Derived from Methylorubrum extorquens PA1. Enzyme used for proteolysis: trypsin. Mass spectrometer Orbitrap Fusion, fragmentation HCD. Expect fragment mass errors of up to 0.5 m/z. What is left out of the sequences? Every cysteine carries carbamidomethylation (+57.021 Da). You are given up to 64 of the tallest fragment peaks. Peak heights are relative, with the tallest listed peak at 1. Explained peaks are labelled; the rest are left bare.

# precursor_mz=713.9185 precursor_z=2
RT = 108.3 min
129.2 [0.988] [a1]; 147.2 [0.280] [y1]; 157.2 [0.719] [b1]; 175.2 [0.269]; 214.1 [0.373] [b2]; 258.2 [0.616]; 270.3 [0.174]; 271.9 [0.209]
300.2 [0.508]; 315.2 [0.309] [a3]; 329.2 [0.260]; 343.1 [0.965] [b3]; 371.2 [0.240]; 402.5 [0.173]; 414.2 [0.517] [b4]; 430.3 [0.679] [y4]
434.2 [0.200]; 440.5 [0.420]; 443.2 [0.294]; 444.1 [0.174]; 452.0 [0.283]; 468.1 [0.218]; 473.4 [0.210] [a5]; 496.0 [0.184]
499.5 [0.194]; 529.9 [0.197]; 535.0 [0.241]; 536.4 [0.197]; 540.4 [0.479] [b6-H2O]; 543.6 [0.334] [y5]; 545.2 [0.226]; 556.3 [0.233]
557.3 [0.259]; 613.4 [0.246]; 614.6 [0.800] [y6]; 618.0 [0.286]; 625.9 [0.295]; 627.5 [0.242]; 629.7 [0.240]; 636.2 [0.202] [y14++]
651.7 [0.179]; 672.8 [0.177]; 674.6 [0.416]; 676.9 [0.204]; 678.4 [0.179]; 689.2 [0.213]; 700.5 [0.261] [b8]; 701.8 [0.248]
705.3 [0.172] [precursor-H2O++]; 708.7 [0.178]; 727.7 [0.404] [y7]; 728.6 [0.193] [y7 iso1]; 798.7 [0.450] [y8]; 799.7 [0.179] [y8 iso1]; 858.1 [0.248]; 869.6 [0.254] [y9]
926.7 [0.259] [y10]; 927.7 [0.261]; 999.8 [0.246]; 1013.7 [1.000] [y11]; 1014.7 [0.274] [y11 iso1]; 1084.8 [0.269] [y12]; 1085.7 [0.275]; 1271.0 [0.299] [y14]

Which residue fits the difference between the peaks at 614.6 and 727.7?
Observed 113.1, residue mass 113.1, matched to leucine or isoleucine (L/I).

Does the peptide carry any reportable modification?
Yes. Reportable: carbamylation on the N-terminus.

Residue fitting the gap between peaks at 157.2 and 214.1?
A gap of 56.9 fits glycine (G), residue mass 57.0.

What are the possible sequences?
{"[Carbamyl]-LGEASGAALALGLLK": "90%"}